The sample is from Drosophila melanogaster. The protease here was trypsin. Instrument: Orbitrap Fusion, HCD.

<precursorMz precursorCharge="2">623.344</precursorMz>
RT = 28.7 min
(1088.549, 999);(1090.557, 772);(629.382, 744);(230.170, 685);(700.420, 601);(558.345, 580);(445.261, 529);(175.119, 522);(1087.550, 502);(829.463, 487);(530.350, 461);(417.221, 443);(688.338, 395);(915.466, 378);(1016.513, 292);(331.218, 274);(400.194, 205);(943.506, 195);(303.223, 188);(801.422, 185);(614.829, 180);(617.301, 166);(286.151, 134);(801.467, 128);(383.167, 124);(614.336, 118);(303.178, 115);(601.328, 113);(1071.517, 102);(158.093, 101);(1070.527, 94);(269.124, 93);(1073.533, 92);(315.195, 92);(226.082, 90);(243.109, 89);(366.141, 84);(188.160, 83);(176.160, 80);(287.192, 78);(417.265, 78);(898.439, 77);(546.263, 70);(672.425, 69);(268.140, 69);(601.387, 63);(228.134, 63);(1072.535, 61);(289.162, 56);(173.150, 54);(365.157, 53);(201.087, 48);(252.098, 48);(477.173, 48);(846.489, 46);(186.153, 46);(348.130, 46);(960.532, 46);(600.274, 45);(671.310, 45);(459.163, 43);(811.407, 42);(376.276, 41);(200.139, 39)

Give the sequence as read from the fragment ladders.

From precursor m/z 623.344 and charge 2+, the neutral mass comes to 1244.673 Da.

y ions, from the C-terminus, starting at water plus a proton (19.018):
y1 175.119: +156.101 = R
y2 303.178: +128.059 = Q
y3 417.221: +114.043 = N
y4 546.263: +129.042 = E
y5 617.301: +71.038 = A
y6 688.338: +71.037 = A
y7 801.422: +113.084 = L/I
y8 915.466: +114.044 = N
Gap between the last y ion and the whole peptide (MH+): 330.21 = T with the terminal +229.16

Start at 1.007 (a proton) and follow the b series from the N-terminus:
b1 331.218: +330.211 = T with the terminal +229.16
b2 445.261: +114.043 = N
b3 558.345: +113.084 = L/I
b4 629.382: +71.037 = A
b5 700.420: +71.038 = A
b6 829.463: +129.043 = E
b7 943.506: +114.043 = N
Mass difference, last b ion to MH+ minus H2O: 284.16 = a gap that could be Q + R

Answer: the peptide is [+229.1629]-TNIAAENQR, with calculated mass 1244.668 Da. Caveat: nothing in these steps tells L from I.

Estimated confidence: 99%
Assignments:
175.119 → y1+
303.178 → y2+
417.221 → y3+
546.263 → y4+
617.301 → y5+
688.338 → y6+
801.422 → y7+
915.466 → y8+
331.218 → b1+
445.261 → b2+
558.345 → b3+
629.382 → b4+
700.420 → b5+
829.463 → b6+
943.506 → b7+
158.093 → y1-NH3+
286.151 → y2-NH3+
400.194 → y3-NH3+
600.274 → y5-NH3+
671.310 → y6-NH3+
898.439 → y8-NH3+
303.223 → a1+
417.265 → a2+
530.350 → a3+
601.387 → a4+
672.425 → a5+
801.467 → a6+
614.336 → prec-H2O++
614.829 → prec-NH3++
200.139 → internal NI-CO
201.087 → internal AE
228.134 → internal NI
243.109 → internal NQ
230.170 → intact tag